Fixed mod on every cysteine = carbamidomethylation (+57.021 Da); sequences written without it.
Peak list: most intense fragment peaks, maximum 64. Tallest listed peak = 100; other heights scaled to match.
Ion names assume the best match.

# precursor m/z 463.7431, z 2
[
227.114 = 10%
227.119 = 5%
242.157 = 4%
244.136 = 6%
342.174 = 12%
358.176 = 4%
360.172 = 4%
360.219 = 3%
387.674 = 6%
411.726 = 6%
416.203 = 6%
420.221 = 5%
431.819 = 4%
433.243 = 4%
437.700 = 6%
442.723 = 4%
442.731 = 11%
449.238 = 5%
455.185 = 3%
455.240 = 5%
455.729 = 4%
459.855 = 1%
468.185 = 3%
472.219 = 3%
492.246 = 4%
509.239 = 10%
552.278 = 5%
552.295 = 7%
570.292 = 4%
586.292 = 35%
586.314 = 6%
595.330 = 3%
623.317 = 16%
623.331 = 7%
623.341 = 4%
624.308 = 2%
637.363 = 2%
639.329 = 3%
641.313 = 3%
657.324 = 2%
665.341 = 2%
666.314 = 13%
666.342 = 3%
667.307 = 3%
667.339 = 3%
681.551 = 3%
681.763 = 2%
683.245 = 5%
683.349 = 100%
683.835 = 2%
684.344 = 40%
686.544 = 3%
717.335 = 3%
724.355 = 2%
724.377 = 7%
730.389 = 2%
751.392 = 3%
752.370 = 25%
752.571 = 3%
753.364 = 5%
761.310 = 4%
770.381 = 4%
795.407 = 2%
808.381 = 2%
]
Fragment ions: 683.349 [y6] | 586.292 [y5] | 752.370 [b7] | 666.314 [y6-NH3] | 342.174 [y6²⁺] | 227.114 [b2-NH3] | 509.239 [PPNAE internal] | 552.295 [b5] | 623.331 [b6] | 724.377 [a7] | 244.136 [b2] | 455.240 [parent-NH3²⁺] | 420.221 [y7²⁺] | 358.176 [y3-NH3] | 595.330 [a6] | 472.219 [y4-NH3] | 665.341 [y6-H2O]
Potential peptides:
1) SRPPNAER: 99%
Precursor mass error: -1.4 ppm
Intensity explained: 53%
Bonds covered: 6 of 7
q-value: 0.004
Protein: 3-ketoacyl-CoA thiolase (NEF87_001314, A0ABY6HRC0)
Residues: 20-27
Protein's organism: Candidatus Lokiarchaeum
Neutral mass: 925.472 Da

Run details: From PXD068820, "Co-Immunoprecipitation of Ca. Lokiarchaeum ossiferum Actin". Biological source: Candidatus Lokiarchaeum ossiferum. Conditions of this sample: material: formaldehyde-crosslinked cell lysate; treatment: anti-Lokiactin antibody pull-down; extract: immunoprecipitation, on-bead digest. Enzymatic digestion was performed using trypsin. Recorded on timsTOF HT.